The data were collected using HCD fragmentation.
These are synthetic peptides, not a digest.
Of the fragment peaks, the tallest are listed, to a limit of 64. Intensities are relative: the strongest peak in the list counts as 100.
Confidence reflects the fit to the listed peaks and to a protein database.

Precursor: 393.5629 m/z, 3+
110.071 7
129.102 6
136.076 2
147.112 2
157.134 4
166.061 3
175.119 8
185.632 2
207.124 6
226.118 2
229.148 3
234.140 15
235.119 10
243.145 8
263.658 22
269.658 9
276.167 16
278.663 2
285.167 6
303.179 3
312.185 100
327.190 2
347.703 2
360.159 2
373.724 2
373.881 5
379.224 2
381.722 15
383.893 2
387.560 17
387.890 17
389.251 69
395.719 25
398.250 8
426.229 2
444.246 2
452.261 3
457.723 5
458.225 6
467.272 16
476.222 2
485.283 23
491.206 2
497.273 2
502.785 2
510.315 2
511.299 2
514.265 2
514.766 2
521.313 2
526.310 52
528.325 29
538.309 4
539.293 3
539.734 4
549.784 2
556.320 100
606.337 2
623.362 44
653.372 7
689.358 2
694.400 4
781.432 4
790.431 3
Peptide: RQLSAPHITR [firm, 99%]
PTMs: none
Molecular formula: C50H87N19O14
Explained intensity: 88%
Observed mass: 1177.667 Da
Order not shown by the fragments: R1-Q2
Interpreted peaks: 110.07: imm H | 175.12: y1+ | 207.12: PH-CO internal | 234.14: b4-H2O++ | 235.12: PH internal | 243.15: b4++ | 263.66: y4++ | 269.66: b5-H2O++ | 276.17: y2+ | 278.66: b5++ | 285.17: b2+ | 303.18: y5-H2O++ | 312.19: y5++ | 327.19: b6++ | 347.70: y6++ | 387.56: p-H2O+++ | 387.89: p-NH3+++ | 389.25: y3+ | 395.72: b7++ | 398.25: b3+ | 452.26: b8++ | 467.27: b4-H2O+ | 485.28: b4+ | 502.79: b9++ | 526.31: y4+ | 528.33: a5+ | 538.31: b5-H2O+ | 539.29: b5-NH3+ | 556.32: b5+ | 606.34: y5-NH3+ | 623.36: y5+ | 653.37: b6+ | 694.40: y6+ | 781.43: y7+ | 790.43: b7+